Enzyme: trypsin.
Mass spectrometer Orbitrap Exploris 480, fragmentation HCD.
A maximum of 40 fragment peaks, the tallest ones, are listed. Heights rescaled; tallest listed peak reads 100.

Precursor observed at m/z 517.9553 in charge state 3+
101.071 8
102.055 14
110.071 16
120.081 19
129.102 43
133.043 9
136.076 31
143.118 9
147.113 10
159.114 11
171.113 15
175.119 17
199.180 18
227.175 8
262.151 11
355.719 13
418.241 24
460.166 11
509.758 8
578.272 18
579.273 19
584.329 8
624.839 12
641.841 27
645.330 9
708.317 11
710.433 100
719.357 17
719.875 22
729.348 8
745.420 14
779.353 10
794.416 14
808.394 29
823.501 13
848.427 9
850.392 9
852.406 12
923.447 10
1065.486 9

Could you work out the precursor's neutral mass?
In daltons, 1550.844, from (m/z − 1.00728) × 3.

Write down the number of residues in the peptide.
It has 14 residues.

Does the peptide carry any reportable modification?
Yes, the peptide has deamidation on N4.

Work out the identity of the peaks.
imm(Q) = 101.071, imm(E) = 102.055, a2 = 143.118, b2 = 171.113, y1 = 175.119, y6^2+ = 355.719, internal N[Deamidated]SEQ = 460.166, y10^2+ = 584.329, y11^2+ = 641.841, y6 = 710.433, y13^2+ = 719.875, b7 = 729.348, y7 = 823.501

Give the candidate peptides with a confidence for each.
LGVN[Deamidated]SEQIPVNKPR [very strong]